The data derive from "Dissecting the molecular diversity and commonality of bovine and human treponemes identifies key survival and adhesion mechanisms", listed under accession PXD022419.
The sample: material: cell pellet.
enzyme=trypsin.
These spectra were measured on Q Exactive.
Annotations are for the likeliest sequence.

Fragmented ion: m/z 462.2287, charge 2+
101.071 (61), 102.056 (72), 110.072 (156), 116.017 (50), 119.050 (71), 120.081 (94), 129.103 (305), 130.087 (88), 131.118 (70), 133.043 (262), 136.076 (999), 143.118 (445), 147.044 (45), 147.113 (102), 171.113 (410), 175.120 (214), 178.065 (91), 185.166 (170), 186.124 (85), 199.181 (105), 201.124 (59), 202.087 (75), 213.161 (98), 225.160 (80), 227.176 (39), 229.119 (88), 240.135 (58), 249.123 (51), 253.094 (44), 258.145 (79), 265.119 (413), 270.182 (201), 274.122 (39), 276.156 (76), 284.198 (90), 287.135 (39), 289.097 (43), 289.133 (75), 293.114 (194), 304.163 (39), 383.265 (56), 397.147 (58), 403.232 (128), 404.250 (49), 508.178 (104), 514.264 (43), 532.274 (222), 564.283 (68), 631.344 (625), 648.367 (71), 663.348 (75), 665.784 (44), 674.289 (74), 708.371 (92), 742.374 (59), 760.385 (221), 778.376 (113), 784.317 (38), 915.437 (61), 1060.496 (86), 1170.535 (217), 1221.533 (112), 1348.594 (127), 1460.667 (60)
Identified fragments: 175.12 = y_1 | 304.16 = y_2 | 403.23 = y_3 | 532.27 = y_4 | 631.34 = y_5 | 760.39 = y_6 | 293.11 = b_2 | 287.14 = y_2-NH3 | 514.26 = y_4-H2O | 742.37 = y_6-H2O | 265.12 = a_2 | 102.06 = immonium E | 136.08 = immonium Y
ID: YEVEVER
Confidence: 99%
Elemental formula: C40H62N10O15
Theoretical neutral mass: 922.4396 Da
Precursor error: +3.5 ppm
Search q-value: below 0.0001
Order taken from the database: none
Probably mixed in: VAVLLC[Carbamidomethyl]QGSHDVC[Carbamidomethyl]KEK (4+, m/z 461.49): 147.11 = y_1 | 171.11 = b_2 | 270.18 = b_3 | 276.16 = y_2 | 383.27 = b_4 | 404.25 = y_3 | 564.28 = y_4 | 663.35 = y_5 | 778.38 = y_6 | 915.44 = y_7 | 1460.67 = y_12